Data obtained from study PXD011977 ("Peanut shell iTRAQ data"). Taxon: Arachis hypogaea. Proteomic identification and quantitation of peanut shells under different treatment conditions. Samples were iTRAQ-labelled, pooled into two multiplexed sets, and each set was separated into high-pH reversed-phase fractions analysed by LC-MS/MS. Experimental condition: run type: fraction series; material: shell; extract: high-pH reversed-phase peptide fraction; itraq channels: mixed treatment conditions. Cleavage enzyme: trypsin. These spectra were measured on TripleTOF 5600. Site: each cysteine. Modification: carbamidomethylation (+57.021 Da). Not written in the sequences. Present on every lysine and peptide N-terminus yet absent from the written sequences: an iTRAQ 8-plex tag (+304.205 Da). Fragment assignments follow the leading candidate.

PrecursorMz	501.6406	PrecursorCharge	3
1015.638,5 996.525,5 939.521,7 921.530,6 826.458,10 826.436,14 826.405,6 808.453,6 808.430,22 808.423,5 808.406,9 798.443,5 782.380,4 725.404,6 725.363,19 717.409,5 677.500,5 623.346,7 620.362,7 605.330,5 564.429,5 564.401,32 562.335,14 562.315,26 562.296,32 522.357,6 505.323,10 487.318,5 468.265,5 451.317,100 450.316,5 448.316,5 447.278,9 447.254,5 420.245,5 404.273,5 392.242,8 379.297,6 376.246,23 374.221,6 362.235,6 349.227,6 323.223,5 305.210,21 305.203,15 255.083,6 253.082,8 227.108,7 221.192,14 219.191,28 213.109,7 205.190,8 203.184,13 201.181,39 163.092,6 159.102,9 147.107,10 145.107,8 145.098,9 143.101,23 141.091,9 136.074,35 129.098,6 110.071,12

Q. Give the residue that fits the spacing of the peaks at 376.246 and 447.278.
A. Spacing 71.032 -> alanine (A), residue mass 71.037.

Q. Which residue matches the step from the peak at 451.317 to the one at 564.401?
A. A difference of 113.084 is observed; it matches leucine or isoleucine (L/I), residue mass 113.084.

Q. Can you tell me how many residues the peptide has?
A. 8 residues.

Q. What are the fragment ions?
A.
451.317	y1 +K
564.401	y2 +I
376.246	b1 +A
447.278	b2 +A
562.315	b3 +D
725.363	b4 +Y
826.436	b5 +T
939.521	b6 +L
808.406	b5-H2O
136.074	immonium Y
305.210	cleaved tag

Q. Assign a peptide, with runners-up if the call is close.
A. AADYTLIK, probability 0.99

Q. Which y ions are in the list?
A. y1 and y2.

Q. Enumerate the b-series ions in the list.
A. b1, b2, b3, b4, b5 and b6.

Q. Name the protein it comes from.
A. Alpha-L-fucosidase (Ahy_A09g042192, A0A445BF30), residues 1457 to 1464 (not unique: other genes encoding it, 1).